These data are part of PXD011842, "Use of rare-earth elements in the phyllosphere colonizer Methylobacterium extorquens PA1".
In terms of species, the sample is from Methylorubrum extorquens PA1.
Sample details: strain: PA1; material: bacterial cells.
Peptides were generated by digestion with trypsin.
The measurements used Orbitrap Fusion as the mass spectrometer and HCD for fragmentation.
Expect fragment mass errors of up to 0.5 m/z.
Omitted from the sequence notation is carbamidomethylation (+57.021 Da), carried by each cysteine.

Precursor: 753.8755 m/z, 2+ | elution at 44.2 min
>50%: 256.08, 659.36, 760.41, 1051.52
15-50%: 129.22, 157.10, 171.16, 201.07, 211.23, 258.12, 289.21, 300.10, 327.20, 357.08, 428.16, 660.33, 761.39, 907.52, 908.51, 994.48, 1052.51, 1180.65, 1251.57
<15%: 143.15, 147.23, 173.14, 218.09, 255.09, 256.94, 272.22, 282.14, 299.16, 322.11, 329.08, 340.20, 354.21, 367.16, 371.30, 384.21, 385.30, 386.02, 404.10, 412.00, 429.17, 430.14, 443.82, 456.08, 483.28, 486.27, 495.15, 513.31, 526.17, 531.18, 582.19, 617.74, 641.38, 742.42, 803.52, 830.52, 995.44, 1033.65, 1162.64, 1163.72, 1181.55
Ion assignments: y1 +K (147.23); y2 +A (218.09); y3 +A (289.21); y4 +D (404.10); y7 +PSA (659.36); y8 +T (760.41); y9 +F (907.52); y10 +S (994.48); y11 +G (1051.52); y11++ (526.17); y12 +E (1180.65); y13 +A (1251.57); b2 +GV (157.10); b3 +V (256.08); b4 +A (327.20); b6 +EG (513.31); y2-NH3 (201.07); y3-NH3 (272.22); y7-H2O (641.38); y8-H2O (742.42); y12-H2O (1162.64); b6-H2O (495.15); b9-H2O (830.52); a4 (299.16); a2 or y1-H2O (129.22); y7 iso1 (660.33); y8 iso1 (761.39); y9 iso1 (908.51); y10 iso1 (995.44); y11 iso1 (1052.51); y12 iso1 (1181.55)
Candidate: GVVAEGSFTPSADAAK (99%)
Modifications: none
Molecular formula: C65H103N17O24
Calculated monoisotopic mass: 1505.7362 Da
Mass error: +0.2 ppm
Matched intensity: 69%
Measured neutral mass: 1505.736 Da
Order not fixed by the main ion series: G1-V2, P10-A12